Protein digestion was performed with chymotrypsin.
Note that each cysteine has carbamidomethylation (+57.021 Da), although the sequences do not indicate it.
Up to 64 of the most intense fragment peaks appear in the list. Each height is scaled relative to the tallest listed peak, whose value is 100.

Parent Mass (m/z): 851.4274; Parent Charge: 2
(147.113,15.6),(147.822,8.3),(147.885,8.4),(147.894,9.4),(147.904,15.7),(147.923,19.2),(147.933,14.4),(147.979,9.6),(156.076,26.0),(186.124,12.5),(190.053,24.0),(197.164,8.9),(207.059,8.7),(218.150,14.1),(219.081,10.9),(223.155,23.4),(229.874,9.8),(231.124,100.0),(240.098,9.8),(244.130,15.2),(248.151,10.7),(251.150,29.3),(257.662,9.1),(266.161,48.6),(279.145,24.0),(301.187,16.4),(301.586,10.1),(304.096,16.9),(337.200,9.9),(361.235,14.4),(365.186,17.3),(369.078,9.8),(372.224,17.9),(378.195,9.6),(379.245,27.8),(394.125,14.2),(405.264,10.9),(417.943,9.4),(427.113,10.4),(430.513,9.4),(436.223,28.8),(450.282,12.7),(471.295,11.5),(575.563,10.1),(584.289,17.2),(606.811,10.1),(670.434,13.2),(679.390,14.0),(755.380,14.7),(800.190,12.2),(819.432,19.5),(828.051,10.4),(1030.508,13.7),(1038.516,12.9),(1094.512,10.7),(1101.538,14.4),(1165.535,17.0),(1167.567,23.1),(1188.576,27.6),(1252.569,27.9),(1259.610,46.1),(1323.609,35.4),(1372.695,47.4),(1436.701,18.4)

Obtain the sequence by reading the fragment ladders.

Since the precursor at m/z 851.4274 has charge 2+, its neutral mass is 1700.840 Da.

y ions read from the C-terminal end; the starting point is water plus a proton (19.018):
y1 147.113: +128.095 = K
y2 218.150: +71.037 = A
y3 365.186: +147.036 = M(+15.99)
y4 436.223: +71.037 = A
y? 1094.512: +658.289 = a stretch of undetermined residues
y? 1165.535: +71.023 = A
y? 1252.569: +87.034 = S
y? 1323.609: +71.040 = A
y? 1436.701: +113.092 = L/I
Going from the last y ion to the whole peptide (MH+): 265.15 = a mass that would fit H + K

From the N-terminus, the b series, with one proton (1.007) as its origin:
b2 266.161: +265.154 = a mass that would fit H + K
b3 379.245: +113.084 = L/I
b4 450.282: +71.037 = A
b? 679.390: +229.108 = a mass that would fit Q + T
b? 1038.516: +359.126 = a stretch of undetermined residues
b? 1167.567: +129.051 = E

From b 679.390, y 1094.512 and the neutral mass: 71.05 = A
From b 1167.567, y 436.223 and the neutral mass: 99.06 = V

These singly charged ions give only part of the sequence: <265.154>LASAA<359.126>EVAM[Oxidation]AK. I and L are not distinguished.

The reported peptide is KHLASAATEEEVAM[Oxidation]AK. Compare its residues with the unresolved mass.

265.154 Da is KH, whose residues add up to 265.154.
359.126 Da is TEE, whose residues add up to 359.133.
Total: 1700.840 Da calculated, 1700.840 Da from the precursor.

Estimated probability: 0.99
Peak assignments: 266.161 (b2), 1372.695 (y14-CH4SO), 1259.610 (y13-CH4SO), 1323.609 (y13), 436.223 (y4), 1252.569 (y12), 379.245 (b3), 1188.576 (y12-CH4SO), 1167.567 (b11), 819.432 (p-CH4SO^2+), 1436.701 (y14), 372.224 (y4-CH4SO), 365.186 (y3), 584.289 (b11^2+), 1165.535 (y11), 301.187 (y3-CH4SO), 147.113 (y1), 244.130 (int. AAT), 361.235 (b3-H2O), 1101.538 (y11-CH4SO), 218.150 (y2), 679.390 (b7), 1030.508 (y10-CH4SO), 1038.516 (b10), 450.282 (b4), 471.295 (y5-CH4SO), 1094.512 (y10), 248.151 (b2-H2O)